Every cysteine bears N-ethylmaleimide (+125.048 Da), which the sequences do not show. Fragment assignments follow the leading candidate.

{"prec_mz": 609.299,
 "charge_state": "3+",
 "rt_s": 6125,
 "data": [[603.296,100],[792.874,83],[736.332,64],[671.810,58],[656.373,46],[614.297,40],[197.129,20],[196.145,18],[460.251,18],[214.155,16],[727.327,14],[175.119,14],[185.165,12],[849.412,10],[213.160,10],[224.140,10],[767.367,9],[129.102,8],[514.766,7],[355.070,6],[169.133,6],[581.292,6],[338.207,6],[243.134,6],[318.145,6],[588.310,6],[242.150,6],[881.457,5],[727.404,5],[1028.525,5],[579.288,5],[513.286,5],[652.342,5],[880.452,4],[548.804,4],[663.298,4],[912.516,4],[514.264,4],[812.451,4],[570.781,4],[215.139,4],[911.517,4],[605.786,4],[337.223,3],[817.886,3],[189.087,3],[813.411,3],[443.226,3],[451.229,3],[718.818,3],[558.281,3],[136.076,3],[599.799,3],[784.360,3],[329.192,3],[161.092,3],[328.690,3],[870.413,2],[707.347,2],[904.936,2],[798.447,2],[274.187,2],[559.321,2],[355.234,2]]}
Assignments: y1 +R (175.119), y3 +FE (451.229), y4 +Q (579.288), y5 +Q (707.347), y6 +Y (870.413), y8^2 +NR (570.781), y9^2 +S (614.297), y10^2 +D (671.810), y11^2 +E (736.332), y12^2 +L (792.874), y13^2 +L (849.412), b2 +QL (242.150), b3 +L (355.234), y9-NH3^2 (605.786), y10-NH3^2 (663.298), y11-H2O^2 (727.327), y12-NH3^2 (784.360), b2-H2O (224.140), b3-H2O (337.223), b3-NH3 (338.207), b5-H2O (581.292), a2 (214.155), p-H2O^3 (603.296), int(LE-CO) (215.139), int(LE) (243.134), immonium Y (136.076)
Best hit: QLLEDSNRYQQFER
Chance of being right: 0.99
Elemental formula: C78H120N24O27
Intensity explained: 65%
Backbone bonds with an ion: 11 of 13
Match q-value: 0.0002
From protein: Spectrin alpha chain (alpha-Spec, P13395)
Location: 570-583
Taxon: Drosophila melanogaster
Measured neutral mass: 1824.875 Da
Residues whose order the peaks leave open: N7-R8, F12-E13

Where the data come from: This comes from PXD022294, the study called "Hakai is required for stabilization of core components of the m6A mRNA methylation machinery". The origin of the sample is Drosophila melanogaster. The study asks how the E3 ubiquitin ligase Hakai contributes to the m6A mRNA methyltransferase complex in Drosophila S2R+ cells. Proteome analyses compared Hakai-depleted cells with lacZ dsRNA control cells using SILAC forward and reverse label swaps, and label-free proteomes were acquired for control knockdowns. Recorded for this sample: strain: S2R+; material: cells; genotype: control knockdown (lacZ dsRNA). Protease: trypsin. The instrument in this experiment was Q Exactive Plus; ions were fragmented by HCD.